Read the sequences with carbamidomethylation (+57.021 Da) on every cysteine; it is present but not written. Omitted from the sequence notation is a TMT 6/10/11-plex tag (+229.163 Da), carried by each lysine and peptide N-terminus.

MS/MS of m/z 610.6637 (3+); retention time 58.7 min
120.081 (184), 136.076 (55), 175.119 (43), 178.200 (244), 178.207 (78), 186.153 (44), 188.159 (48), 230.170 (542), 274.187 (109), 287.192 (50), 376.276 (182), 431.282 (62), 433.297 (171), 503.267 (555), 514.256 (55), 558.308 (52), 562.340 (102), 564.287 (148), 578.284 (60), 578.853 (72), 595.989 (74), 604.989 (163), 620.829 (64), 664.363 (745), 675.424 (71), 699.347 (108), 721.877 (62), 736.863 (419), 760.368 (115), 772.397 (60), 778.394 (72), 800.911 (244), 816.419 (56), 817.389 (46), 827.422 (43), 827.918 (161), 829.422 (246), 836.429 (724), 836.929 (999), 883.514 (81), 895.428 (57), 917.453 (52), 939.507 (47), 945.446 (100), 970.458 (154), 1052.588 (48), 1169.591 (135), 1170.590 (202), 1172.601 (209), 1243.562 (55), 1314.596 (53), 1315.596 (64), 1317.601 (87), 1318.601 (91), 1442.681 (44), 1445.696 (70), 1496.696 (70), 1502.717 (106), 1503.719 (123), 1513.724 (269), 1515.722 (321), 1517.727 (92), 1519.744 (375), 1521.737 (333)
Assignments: no assignments
Sequences that fit: unassigned
Measured neutral mass: 1828.969 Da

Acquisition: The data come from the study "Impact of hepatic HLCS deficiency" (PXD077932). The biological material was derived from Mus musculus. Recorded for this sample: run type: fraction series; material: liver; genotype: Hlcs floxed; time: 24 h fasted; tmt mix: eGFP-injected control and iCre-injected Hlcs liver knockout; fraction: 3. The proteins were cleaved with trypsin. Instrument: Orbitrap Fusion Lumos, HCD.